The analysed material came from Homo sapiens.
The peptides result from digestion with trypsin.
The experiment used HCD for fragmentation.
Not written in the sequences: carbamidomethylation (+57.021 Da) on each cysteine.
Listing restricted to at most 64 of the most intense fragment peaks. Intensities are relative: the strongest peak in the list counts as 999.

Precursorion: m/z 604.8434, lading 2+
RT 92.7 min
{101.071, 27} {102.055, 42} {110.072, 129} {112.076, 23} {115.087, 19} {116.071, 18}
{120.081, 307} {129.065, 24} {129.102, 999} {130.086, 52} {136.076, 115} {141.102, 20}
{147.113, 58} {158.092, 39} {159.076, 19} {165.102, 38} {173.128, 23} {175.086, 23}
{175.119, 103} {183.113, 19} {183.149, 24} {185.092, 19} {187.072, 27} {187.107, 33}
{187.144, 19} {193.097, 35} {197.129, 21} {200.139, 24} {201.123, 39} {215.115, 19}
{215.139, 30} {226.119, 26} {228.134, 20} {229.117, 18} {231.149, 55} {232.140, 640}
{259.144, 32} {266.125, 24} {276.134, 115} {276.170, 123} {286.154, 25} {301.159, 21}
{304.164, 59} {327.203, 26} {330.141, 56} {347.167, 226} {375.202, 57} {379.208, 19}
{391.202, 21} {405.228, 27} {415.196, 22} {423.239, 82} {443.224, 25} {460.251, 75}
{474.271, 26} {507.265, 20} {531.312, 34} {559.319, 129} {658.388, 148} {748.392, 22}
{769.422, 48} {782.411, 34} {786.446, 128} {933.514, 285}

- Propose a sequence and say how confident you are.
  FKFQVVIN(+0.98)GR, probability 99%

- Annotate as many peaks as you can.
  175.119 y1 +R, 232.140 y2 +G, 347.167 y3 +N(+0.98), 460.251 y4 +I, 559.319 y5 +V, 658.388 y6 +V, 786.446 y7 +Q, 933.514 y8 +F, 531.312 y9++ +K, 276.170 b2 +FK, 423.239 b3 +F, 158.092 y1-NH3, 215.115 y2-NH3, 330.141 y3-NH3, 443.224 y4-NH3, 769.422 y7-NH3, 259.144 b2-NH3, 405.228 b3-H2O, 200.139 internal QV-CO, 201.123 internal IN(+0.98)-CO, 228.134 internal QV, 229.117 internal IN(+0.98), 276.134 internal FQ, 327.203 internal QVV, 375.202 internal FQV, 474.271 internal FQVV, 101.071 Q immonium, 120.081 F immonium

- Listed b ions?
  b2 and b3.